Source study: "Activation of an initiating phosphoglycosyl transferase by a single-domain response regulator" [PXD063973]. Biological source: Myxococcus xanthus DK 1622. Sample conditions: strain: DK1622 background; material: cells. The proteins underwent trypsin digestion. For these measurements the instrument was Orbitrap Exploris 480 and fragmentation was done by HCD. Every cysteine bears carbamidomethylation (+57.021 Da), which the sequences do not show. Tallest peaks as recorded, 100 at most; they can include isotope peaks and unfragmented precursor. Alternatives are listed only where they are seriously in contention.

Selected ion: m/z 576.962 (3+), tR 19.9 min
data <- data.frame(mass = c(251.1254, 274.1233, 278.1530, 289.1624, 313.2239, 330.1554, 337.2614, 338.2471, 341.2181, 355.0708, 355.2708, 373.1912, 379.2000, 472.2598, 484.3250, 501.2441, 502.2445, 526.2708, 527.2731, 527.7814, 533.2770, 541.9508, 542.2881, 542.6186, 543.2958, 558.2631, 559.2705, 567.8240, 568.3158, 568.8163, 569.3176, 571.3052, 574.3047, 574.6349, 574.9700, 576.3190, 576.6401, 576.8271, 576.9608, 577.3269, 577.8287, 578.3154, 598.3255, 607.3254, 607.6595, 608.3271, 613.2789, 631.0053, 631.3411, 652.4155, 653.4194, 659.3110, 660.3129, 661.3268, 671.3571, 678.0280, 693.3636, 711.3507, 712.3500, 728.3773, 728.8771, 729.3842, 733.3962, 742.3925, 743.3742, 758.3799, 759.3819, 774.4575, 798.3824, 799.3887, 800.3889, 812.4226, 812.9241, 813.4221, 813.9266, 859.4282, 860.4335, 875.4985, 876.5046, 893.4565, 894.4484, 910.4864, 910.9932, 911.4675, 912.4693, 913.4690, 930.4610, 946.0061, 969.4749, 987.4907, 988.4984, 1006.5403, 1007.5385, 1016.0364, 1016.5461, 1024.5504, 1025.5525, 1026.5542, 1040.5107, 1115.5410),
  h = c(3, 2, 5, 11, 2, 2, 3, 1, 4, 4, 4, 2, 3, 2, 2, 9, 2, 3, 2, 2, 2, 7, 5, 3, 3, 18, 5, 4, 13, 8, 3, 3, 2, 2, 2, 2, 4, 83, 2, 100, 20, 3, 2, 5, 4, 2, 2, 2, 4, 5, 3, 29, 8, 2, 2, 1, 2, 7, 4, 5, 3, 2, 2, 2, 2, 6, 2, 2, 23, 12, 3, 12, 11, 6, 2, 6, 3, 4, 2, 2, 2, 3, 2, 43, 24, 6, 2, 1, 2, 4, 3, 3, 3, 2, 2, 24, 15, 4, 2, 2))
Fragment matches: 251.13 is y4++, 274.12 is internal MAA, 289.16 is y2, 313.22 is a4, 330.16 is y6++, 341.22 is b4, 373.19 is internal VMAA, 472.26 is b5, 501.24 is y4, 502.24 is y4 isotope, 558.26 is y5, 559.27 is y5 isotope, 576.96 is parent+++, 659.31 is y6, 660.31 is y6 isotope, 671.36 is b8, 742.39 is b9, 758.38 is y7, 759.38 is y7 isotope, 859.43 is y8, 860.43 is y8 isotope, 930.46 is y9, 969.47 is y10-H2O, 987.49 is y10, 988.50 is y10 isotope, 1040.51 is y11-H2O, 1115.54 is y12
Top candidate: AAVVMAAGAGATVTGPDNR (99%)
PTMs: none
Molecular formula: C71H121N23O25S
Calculated monoisotopic mass: 1727.8625 Da
Matched intensity: 19%
Further peaks fit a co-eluting peptide: KLLSGQFTMK (2+), giving 278.15 is y2, 355.27 is b3, 379.20 is y3, 526.27 is y4, 711.35 is y6, 774.46 is b7, 798.38 is y7, 875.50 is b8, 911.47 is y8, 1006.54 is b9, 1024.55 is y9